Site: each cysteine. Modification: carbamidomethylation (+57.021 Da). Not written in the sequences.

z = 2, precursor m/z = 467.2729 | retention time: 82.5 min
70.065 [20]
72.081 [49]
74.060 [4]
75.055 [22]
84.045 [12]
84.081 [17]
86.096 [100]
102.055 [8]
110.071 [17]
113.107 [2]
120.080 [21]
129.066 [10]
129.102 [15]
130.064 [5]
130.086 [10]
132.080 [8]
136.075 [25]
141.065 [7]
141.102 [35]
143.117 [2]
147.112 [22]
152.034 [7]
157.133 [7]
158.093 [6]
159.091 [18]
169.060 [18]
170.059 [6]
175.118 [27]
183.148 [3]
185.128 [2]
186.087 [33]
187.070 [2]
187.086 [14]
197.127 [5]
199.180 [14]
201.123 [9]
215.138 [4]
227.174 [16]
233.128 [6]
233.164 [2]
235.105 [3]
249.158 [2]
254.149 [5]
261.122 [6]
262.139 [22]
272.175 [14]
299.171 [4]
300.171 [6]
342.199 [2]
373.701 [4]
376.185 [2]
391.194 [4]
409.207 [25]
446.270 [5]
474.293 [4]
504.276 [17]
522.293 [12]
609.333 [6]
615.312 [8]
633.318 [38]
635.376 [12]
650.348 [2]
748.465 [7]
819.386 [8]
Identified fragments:
ion	m/z
y1 +K	147.112
y2 +D	262.139
y3 +F	409.207
y4 +I	522.293
y5 +L	635.376
y6 +I	748.465
b2 +GQ	186.087
b3 +I	299.171
y1-H2O	129.102
y1-NH3	130.086
y3-H2O	391.194
y4-H2O	504.276
b2-NH3	169.060
a2	158.093
int. IFD	376.185
imm. Q-NH3	84.045
imm. K-NH3	84.081
imm. L/I	86.096
imm. F	120.080
Putative peptide: GQILIFDK (very high, 99%)
Molecular formula: C44H72N10O12; Intensity explained: 43%; Taxon: Mytilus edulis; Measured neutral mass: 932.531 Da; Order taken from the database: G1-Q2

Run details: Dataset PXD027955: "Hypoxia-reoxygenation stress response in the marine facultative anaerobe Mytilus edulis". Biological source: Mytilus edulis. Protease used: trypsin. The peptides were measured on Q Exactive.